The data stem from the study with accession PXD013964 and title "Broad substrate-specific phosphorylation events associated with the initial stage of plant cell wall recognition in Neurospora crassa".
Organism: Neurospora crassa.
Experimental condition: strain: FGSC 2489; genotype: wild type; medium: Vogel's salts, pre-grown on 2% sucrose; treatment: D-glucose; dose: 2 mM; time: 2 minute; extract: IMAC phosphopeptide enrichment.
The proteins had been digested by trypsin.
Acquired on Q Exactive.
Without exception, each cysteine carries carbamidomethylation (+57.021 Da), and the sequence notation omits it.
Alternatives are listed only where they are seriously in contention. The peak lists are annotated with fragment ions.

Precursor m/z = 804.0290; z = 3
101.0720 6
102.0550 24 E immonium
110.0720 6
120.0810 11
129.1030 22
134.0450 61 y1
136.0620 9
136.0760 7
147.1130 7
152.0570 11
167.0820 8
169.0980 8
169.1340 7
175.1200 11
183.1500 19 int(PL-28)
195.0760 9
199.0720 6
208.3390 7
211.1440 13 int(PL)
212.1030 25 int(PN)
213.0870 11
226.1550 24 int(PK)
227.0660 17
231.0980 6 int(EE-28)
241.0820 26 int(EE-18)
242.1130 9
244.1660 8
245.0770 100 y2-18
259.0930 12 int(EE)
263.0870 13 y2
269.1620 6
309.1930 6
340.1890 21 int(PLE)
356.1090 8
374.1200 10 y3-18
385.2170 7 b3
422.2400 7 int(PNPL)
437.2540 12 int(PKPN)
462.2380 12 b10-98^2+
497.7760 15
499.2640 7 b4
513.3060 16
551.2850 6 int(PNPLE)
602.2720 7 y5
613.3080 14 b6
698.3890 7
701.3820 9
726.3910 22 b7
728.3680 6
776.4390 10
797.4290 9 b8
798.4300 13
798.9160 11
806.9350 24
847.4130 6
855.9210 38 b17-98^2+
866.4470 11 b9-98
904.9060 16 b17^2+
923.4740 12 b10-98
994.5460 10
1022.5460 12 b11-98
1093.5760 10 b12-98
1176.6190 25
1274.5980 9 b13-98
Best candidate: REVNGGLAS(+79.97)GVAT(+79.97)PKPNPLEED
Assignment confidence: almost certain
Modifications: phosphorylation on S9 and phosphorylation on T13
Precursor error: +1.5 ppm
Explained intensity: 62%
Protein match: Phospho-2-dehydro-3-deoxyheptonate aldolase (aro-6, Q7S715)
Location: 358-379
Taxon: Neurospora crassa